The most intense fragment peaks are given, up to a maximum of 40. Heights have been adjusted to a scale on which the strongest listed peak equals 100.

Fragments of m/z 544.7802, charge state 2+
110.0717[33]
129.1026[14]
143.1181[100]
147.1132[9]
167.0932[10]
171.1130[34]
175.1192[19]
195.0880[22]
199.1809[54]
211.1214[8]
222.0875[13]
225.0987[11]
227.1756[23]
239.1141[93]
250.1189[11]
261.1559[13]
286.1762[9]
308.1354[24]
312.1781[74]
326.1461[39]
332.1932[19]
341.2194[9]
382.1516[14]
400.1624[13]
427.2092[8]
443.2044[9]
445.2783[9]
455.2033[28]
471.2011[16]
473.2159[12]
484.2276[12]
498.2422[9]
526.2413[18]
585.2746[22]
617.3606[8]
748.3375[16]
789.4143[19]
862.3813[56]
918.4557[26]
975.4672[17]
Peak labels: Imm-H = 110.0717, y1 = 175.1192, a2 = 199.1809, b2 = 227.1756, y2 = 312.1781, b3 = 341.2194, y3 = 427.2092, y4 = 484.2276, y5 = 585.2746, y6 = 748.3375, y7 = 862.3813, y8 = 975.4672
Suggested sequence: ILNYTGDHR (confidence 99%)
Elemental formula: C47H73N15O15; Monoisotopic mass: 1087.5411 Da; Precursor error: +4.4 ppm; Matched intensity: 36%; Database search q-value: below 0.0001; Protein match: Uncharacterized HTH-type transcriptional regulator YdhC (ydhC, O05494); Location: 168-176; Measured neutral mass: 1087.546 Da

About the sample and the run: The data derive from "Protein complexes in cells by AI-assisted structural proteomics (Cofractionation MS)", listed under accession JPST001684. The biological source of the sample is Bacillus subtilis subsp. subtilis str. 168. Sample conditions: strain: 168. Protein cleavage by trypsin. Instrument | Q Exactive.